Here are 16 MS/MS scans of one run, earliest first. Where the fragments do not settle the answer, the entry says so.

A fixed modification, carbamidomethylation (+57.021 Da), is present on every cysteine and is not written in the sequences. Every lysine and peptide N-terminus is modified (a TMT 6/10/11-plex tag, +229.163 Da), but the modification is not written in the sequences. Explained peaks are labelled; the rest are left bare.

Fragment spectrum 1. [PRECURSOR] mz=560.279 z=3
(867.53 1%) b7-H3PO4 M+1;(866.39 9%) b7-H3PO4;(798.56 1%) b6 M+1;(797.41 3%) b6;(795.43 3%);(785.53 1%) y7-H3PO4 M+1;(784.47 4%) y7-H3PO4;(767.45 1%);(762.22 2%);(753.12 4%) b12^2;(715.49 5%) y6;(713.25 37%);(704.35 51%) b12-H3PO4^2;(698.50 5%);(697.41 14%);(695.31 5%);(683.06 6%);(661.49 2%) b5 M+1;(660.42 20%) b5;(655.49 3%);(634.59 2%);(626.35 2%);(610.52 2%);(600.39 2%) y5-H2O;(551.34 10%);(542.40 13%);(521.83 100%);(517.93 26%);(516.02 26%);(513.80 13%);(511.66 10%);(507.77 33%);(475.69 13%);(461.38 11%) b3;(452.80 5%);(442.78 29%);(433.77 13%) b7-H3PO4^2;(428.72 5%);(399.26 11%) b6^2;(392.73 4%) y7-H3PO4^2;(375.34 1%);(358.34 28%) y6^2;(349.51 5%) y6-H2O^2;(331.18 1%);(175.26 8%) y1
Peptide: GSSAQHS(ph)PSSLRR
Confidence: 0.85
Other candidates: GSSAQHSPS(ph)SLRR (0.05); GSSAQHSPSS(ph)LRR (0.05)

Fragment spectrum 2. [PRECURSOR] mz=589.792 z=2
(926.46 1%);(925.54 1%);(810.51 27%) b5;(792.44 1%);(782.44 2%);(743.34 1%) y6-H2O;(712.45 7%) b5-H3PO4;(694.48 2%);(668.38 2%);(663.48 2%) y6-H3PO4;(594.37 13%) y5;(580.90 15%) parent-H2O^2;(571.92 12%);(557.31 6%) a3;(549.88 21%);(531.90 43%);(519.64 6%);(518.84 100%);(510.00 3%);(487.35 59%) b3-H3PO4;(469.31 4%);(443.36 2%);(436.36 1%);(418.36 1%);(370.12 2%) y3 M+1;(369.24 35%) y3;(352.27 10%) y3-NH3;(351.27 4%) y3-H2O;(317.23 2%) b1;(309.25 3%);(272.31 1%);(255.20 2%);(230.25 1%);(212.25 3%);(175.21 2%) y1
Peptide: STS(ph)PQPPR
Confidence: 0.99

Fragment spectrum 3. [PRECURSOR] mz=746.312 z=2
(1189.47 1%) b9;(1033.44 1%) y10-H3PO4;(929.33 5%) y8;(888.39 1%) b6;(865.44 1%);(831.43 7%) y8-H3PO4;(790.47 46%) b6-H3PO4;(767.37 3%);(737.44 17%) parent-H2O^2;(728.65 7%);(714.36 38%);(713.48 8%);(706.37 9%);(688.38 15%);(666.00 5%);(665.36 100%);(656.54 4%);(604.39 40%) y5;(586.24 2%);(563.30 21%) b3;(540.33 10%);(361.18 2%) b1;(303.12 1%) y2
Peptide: MSDTGS(ph)PGM(ox)QR
Confidence: 0.85
Other candidates: other (0.15)

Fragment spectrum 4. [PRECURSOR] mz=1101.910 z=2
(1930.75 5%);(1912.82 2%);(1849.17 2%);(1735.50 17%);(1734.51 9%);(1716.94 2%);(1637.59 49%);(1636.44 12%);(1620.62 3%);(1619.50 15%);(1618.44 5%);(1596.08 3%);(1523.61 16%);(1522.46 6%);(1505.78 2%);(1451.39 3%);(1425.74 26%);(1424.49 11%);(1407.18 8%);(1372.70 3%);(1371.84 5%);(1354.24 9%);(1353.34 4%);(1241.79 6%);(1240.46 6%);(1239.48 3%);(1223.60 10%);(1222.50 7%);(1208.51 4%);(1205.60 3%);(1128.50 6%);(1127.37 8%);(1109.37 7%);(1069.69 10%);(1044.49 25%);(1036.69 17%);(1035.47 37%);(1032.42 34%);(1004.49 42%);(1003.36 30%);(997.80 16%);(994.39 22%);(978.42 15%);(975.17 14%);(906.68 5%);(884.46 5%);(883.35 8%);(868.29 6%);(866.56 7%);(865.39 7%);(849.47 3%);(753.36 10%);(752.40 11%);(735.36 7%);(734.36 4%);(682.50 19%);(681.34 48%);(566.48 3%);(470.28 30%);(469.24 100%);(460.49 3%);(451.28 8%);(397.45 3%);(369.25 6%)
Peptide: none found

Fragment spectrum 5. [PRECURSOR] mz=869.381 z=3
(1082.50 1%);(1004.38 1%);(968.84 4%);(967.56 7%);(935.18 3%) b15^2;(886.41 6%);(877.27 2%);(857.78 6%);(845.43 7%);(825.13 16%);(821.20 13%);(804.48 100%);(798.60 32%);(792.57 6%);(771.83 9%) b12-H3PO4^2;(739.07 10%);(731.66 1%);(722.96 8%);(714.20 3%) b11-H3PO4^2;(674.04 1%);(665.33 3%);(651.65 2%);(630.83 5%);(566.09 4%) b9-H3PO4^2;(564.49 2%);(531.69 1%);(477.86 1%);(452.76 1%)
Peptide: SSLRETTGS(ph)ES(ph)DGGDSSSTK
Confidence: 0.25
Other candidates: SS(ph)LRETTGSES(ph)DGGDSSSTK (0.10); S(ph)SLRETTGSES(ph)DGGDSSSTK (0.05); SS(ph)LRETTGS(ph)ESDGGDSSSTK (0.05); other (0.55)

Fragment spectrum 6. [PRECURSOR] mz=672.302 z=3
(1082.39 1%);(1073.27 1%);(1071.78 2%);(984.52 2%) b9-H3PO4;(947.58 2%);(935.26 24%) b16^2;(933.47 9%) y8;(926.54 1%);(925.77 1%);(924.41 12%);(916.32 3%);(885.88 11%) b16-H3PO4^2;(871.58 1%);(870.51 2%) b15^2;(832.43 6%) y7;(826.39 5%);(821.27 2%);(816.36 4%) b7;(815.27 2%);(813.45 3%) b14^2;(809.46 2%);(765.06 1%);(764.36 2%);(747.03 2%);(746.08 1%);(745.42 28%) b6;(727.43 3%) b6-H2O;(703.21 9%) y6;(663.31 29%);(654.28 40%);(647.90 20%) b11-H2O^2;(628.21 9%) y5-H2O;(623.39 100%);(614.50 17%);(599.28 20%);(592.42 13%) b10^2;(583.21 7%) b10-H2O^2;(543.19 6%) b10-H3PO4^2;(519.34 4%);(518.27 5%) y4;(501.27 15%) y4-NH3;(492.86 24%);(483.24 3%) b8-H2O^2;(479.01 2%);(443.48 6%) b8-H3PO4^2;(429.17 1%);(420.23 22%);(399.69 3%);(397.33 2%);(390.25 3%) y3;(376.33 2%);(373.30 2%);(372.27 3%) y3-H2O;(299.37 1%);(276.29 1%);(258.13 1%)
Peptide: GQGSVSAS(ph)VTEGQQNEQ
Confidence: 0.90
Other candidates: GQGSVS(ph)ASVTEGQQNEQ (0.05)

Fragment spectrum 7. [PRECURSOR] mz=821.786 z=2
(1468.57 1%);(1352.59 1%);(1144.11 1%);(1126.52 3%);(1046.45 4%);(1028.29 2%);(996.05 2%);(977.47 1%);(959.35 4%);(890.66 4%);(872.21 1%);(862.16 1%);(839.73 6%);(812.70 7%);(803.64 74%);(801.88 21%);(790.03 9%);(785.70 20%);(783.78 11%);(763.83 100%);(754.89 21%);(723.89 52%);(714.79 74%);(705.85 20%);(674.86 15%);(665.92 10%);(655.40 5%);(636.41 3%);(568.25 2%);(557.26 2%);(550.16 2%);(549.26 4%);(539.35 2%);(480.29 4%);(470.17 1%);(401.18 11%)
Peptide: unidentified

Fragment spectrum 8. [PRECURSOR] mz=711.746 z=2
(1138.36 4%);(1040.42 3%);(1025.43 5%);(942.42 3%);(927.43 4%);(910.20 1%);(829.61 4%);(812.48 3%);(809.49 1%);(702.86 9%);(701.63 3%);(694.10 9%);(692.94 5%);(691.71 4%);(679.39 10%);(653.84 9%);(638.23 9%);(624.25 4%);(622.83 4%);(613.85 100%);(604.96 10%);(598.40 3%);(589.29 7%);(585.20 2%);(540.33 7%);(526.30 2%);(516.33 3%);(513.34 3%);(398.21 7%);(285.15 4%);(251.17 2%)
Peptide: unidentified

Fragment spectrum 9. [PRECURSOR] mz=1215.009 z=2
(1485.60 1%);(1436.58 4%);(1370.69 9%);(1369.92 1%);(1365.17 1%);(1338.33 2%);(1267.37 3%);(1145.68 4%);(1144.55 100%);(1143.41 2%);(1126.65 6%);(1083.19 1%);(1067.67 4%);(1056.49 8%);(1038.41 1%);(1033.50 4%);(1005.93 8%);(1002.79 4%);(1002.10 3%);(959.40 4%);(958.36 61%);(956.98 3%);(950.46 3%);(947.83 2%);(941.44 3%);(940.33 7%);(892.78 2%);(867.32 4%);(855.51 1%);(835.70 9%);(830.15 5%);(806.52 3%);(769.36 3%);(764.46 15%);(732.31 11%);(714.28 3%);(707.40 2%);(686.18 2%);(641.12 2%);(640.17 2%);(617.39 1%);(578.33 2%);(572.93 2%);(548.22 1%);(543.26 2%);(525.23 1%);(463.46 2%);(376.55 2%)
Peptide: not identified

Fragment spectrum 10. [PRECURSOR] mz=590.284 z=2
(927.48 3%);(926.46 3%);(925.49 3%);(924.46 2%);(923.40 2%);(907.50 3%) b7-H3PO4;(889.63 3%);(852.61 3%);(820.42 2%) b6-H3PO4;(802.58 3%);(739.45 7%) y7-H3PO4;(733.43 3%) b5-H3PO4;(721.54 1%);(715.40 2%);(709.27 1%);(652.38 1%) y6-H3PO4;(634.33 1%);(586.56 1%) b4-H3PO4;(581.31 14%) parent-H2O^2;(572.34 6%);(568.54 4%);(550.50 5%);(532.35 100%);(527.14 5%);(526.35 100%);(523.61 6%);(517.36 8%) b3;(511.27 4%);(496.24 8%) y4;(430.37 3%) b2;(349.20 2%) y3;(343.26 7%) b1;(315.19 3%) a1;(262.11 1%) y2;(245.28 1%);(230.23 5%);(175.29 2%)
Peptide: LSSS(ph)FSSR
Confidence: 0.90
Other candidates: LSS(ph)SFSSR (0.05)

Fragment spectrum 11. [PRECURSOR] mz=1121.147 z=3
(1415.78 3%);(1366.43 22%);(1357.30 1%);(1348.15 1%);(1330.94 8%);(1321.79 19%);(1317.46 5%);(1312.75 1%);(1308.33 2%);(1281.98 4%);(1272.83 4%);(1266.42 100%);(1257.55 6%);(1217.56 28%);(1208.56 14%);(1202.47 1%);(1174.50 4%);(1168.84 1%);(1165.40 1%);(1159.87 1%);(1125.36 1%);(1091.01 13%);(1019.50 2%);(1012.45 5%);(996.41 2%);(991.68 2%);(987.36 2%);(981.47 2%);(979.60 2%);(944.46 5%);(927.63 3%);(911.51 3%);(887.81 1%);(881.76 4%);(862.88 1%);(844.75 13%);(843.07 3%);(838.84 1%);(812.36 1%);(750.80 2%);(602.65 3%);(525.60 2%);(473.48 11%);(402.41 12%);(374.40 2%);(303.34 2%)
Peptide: none found

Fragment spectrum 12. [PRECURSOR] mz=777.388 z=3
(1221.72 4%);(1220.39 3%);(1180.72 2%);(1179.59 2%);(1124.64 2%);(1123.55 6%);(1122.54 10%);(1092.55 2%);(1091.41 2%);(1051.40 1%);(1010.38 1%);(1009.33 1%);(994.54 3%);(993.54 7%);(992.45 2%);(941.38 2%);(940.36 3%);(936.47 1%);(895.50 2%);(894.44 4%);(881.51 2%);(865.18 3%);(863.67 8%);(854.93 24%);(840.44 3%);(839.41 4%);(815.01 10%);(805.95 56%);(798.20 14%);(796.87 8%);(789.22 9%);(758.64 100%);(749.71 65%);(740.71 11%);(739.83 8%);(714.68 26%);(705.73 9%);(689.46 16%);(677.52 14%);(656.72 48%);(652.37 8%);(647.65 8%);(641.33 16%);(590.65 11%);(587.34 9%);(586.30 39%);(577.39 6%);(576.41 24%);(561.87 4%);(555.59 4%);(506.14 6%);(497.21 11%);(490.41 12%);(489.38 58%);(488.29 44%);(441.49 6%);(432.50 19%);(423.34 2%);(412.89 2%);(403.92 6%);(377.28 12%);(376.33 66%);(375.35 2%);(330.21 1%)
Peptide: unidentified

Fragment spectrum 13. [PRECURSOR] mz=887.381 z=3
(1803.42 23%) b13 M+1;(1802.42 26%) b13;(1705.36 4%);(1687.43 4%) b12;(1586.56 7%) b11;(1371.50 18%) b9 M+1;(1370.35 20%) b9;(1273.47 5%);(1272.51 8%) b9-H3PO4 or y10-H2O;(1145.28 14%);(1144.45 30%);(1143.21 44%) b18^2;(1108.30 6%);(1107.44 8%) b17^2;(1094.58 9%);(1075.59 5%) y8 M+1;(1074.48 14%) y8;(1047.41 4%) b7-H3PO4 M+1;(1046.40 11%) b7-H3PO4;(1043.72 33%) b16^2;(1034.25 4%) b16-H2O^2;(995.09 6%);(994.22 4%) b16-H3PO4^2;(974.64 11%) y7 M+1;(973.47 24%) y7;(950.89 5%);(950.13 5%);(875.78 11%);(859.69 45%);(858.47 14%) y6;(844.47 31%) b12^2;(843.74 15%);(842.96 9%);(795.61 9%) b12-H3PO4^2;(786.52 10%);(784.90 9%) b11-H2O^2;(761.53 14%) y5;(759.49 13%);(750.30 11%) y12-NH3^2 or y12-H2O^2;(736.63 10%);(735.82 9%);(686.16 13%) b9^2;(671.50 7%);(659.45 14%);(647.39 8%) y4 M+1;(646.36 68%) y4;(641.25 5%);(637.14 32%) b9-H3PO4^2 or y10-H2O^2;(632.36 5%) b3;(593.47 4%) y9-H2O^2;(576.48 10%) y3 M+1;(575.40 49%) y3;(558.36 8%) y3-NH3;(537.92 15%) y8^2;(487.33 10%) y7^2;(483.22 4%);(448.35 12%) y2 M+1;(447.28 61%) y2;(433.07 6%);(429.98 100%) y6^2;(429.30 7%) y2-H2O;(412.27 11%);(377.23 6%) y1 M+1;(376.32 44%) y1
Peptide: TWDDDS(ph)DPESETDPDAQAK
Confidence: 0.80
Other candidates: TWDDDSDPES(ph)ETDPDAQAK (0.10); T(ph)WDDDSDPESETDPDAQAK (0.05)

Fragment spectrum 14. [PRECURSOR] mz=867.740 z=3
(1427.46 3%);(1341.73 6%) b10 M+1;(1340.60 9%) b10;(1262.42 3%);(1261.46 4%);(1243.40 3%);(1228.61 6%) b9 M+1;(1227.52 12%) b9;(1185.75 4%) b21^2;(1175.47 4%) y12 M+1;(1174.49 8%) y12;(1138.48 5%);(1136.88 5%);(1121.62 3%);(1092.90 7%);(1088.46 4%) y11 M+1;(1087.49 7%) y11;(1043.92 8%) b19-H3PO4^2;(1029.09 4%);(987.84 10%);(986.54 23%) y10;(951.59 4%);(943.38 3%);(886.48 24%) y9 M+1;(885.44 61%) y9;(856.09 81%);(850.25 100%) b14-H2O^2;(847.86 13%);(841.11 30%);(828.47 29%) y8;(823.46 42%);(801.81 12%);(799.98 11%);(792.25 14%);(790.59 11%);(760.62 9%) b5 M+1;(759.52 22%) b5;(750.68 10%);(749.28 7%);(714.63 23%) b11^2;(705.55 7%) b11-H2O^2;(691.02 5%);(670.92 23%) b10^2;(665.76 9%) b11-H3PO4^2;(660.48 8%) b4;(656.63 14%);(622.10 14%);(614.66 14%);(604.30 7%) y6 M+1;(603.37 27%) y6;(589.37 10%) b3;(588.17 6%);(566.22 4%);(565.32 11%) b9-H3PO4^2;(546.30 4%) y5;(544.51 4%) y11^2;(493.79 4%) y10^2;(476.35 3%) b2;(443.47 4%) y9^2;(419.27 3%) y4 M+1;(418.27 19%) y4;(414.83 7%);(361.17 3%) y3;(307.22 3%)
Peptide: M(ox)VLAVS(ph)DGELSSTTGPQGQGEGR
Confidence: 0.99

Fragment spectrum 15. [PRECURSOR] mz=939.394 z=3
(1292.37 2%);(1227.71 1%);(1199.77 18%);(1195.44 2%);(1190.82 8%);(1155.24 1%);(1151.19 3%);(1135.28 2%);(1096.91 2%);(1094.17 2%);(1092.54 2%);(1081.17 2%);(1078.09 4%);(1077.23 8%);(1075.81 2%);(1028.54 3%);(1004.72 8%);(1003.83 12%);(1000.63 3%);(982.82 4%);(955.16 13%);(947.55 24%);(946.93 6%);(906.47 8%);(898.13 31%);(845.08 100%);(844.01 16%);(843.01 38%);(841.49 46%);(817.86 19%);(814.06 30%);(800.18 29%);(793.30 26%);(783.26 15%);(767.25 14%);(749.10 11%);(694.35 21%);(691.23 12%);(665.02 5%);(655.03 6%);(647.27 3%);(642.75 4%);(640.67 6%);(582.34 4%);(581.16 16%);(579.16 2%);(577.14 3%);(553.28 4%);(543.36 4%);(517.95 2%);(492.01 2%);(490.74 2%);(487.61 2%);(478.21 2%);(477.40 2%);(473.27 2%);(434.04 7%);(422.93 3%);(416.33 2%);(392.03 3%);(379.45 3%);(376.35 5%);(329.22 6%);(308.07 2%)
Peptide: no confident match

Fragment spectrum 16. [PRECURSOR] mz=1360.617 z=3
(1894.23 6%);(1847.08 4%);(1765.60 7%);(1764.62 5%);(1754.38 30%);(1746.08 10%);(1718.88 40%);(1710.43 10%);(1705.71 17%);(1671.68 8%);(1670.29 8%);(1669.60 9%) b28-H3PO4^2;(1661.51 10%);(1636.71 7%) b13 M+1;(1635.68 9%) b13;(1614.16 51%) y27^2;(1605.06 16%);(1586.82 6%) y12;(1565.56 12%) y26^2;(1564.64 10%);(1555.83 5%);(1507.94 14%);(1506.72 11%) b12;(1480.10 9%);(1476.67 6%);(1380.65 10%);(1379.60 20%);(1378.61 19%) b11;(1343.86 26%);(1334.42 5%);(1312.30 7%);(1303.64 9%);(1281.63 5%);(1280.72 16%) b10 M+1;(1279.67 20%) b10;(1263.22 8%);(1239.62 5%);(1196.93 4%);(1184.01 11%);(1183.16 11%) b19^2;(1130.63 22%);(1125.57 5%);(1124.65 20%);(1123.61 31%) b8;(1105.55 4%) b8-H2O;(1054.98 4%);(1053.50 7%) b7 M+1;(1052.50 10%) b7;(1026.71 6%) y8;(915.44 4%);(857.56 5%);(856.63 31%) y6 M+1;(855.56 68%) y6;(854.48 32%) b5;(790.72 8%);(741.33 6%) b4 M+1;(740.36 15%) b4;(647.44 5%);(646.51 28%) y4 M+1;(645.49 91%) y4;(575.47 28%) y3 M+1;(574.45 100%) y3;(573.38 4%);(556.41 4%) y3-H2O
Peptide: YM(ox)AENPTAGVVQEEEEDNLEYDS(ph)DGNPIAPTK
Confidence: 0.55
Other candidates: YM(ox)AENPTAGVVQEEEEDNLEY(ph)DSDGNPIAPTK (0.40)

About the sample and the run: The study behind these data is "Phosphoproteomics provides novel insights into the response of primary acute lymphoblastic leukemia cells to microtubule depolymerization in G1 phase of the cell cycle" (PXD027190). Material from Homo sapiens was analysed. The study asks which protein expression and phosphorylation changes follow microtubule depolymerization by vincristine in G1-phase primary acute lymphoblastic leukemia cells. Elutriated G1 cells were treated with vehicle or vincristine for 12 h, with or without palbociclib pretreatment to block death induction, in biological triplicate and measured by TMT-multiplexed phosphoproteomics and total proteomics. The sample: strain: ALL-5 primary acute lymphoblastic leukemia cells; material: cells (G1 phase, elutriated); health: acute lymphoblastic leukemia; medium: Iscove's Modified Dulbecco's Medium with supplements; extract: phosphopeptide enriched (TiO2 and Fe-NTA). For digestion, trypsin was used. Mass spectrometer: Orbitrap Fusion Lumos. Expect fragment mass errors of up to 0.5 m/z.